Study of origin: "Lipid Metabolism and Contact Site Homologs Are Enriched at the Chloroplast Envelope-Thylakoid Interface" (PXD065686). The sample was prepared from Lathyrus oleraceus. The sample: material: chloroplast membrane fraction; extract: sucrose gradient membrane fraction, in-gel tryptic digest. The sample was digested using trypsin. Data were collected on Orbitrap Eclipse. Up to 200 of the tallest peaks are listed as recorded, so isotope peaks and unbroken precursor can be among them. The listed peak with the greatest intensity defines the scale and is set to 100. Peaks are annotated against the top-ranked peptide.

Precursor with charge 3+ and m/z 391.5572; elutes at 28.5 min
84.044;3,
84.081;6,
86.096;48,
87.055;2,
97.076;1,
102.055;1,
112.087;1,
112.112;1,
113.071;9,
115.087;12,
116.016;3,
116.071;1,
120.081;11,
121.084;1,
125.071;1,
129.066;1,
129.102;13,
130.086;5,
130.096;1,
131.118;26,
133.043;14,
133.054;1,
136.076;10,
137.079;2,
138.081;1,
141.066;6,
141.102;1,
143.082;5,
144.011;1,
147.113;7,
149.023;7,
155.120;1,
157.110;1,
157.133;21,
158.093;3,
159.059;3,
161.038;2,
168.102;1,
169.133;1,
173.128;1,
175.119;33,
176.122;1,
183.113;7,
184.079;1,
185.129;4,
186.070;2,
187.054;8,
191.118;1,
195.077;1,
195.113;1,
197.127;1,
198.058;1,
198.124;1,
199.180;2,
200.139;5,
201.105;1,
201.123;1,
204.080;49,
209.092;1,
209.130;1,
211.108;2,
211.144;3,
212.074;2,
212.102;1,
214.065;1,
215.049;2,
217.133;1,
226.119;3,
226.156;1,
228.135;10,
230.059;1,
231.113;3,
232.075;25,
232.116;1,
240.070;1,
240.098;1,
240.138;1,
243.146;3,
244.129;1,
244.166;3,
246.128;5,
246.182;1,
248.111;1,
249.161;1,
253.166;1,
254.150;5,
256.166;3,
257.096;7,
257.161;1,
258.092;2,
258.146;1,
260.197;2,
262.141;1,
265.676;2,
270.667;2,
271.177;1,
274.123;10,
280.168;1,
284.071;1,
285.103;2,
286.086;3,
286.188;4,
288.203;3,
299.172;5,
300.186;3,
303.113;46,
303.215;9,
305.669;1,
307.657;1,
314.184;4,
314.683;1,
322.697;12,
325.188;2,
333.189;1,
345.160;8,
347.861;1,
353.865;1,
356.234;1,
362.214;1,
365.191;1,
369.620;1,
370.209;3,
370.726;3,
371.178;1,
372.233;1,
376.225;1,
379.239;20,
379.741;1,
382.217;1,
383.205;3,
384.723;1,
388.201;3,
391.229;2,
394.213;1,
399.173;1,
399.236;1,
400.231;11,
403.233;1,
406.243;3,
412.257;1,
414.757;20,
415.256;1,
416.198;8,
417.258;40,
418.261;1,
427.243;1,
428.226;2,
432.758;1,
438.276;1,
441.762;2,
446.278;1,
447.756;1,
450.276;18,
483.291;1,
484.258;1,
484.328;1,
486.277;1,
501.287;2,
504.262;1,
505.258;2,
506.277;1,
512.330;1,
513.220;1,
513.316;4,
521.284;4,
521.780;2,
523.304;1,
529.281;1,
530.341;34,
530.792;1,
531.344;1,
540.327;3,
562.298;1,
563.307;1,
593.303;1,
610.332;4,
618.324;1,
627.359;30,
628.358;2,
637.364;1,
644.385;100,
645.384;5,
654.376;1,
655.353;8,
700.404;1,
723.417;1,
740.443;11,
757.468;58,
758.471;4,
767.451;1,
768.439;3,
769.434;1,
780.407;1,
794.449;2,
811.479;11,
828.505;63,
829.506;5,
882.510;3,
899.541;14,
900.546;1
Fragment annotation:
175.119 → y1+ +R
303.215 → y2+ +K
417.258 → y3+ +N
209.130 → y3++
530.341 → y4+ +I
265.676 → y4++
644.385 → y5+ +N
322.697 → y5++
757.468 → y6+ +L
379.239 → y6++
828.505 → y7+ +A
414.757 → y7++
899.541 → y8+ +A
450.276 → y8++
353.865 → y9+++ +C[Carbamidomethyl]
274.123 → b2+ +LC[Carbamidomethyl]
345.160 → b3+ +A
416.198 → b4+ +A
529.281 → b5+ +L
157.110 → y1-H2O+
158.093 → y1-NH3+
286.188 → y2-NH3+
400.231 → y3-NH3+
512.330 → y4-H2O+
513.316 → y4-NH3+
257.161 → y4-NH3++
627.359 → y5-NH3+
314.184 → y5-NH3++
740.443 → y6-NH3+
370.726 → y6-NH3++
811.479 → y7-NH3+
406.243 → y7-NH3++
882.510 → y8-NH3+
441.762 → y8-NH3++
246.128 → a2+
388.201 → a4+
501.287 → a5+
115.087 → internal-AA-CO
143.082 → internal-AA
157.133 → internal-AL-CO
185.129 → internal-AL
200.139 → internal-LN-CO
204.080 → internal-C[Carbamidomethyl]A-CO
228.135 → internal-LN
232.075 → internal-C[Carbamidomethyl]A
243.146 → internal-NK
256.166 → internal-AAL
299.172 → internal-ALN
303.113 → internal-C[Carbamidomethyl]AA
370.209 → internal-AALN
412.257 → internal-ALNI
84.081 → immonium K-NH3
86.096 → immonium L/I
87.055 → immonium N
112.087 → immonium R-NH3
133.043 → immonium C(cam)
176.122 → y1+ isotope
314.683 → y5-NH3++ isotope
379.741 → y6++ isotope
415.256 → y7++ isotope
418.261 → y3+ isotope
531.344 → y4+ isotope
628.358 → y5-NH3+ isotope
645.384 → y5+ isotope
758.471 → y6+ isotope
829.506 → y7+ isotope
900.546 → y8+ isotope
Candidate sequences:
1. LC[Carbamidomethyl]AALNINKR (99%)
PTMs: carbamidomethylation on C2 | Calculated monoisotopic mass: 1171.6496 Da | Error: +0.2 ppm | Explained intensity: 74% | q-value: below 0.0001 | Source protein: Protein THYLAKOID FORMATION1 (KIW84_075194, A0A9D5A1L5) | Organism: Pisum sativum | Order taken from the database: none